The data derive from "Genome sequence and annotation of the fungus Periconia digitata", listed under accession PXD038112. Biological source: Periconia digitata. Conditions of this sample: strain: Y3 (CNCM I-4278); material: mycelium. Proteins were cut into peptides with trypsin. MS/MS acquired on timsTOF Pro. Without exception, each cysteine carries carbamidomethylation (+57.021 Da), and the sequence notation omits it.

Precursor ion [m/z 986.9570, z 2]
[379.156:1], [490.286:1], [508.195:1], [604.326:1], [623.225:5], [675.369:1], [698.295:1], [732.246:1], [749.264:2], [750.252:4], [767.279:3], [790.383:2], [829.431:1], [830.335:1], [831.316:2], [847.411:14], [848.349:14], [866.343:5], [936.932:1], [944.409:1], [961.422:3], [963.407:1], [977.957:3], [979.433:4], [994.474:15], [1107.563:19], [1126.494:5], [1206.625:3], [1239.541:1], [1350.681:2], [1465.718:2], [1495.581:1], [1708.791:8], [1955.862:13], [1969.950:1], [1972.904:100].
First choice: TYNEDGSVLFGDANTIEK
Confidence in the match: 99%
Modified residues: none | Molecular formula: C85H129N21O33 | Mass error: -3.4 ppm | Share of listed intensity explained: 89% | Protein: Uncharacterized protein (PDIGIT_LOCUS6468, A0A9W4UCD8) | Taxon: Periconia digitata | Observed mass: 1971.899 Da | Residues the ladder does not order: T1-Y2, G6-S7, T15-K18
Assignments: b3+ 379.16, y4+ 490.29, b4+ 508.20, y5+ 604.33, b5+ 623.23, y6+ 675.37, b7-H2O+ 749.26, b7-NH3+ 750.25, b7+ 767.28, y7+ 790.38, y8+ 847.41, b8-H2O+ 848.35, b8+ 866.34, b9-H2O+ 961.42, p-H2O++ 977.96, b9+ 979.43, y9+ 994.47, y10+ 1107.56, b10+ 1126.49, y11+ 1206.63, y13+ 1350.68, y14+ 1465.72, y16+ 1708.79, p+ 1972.90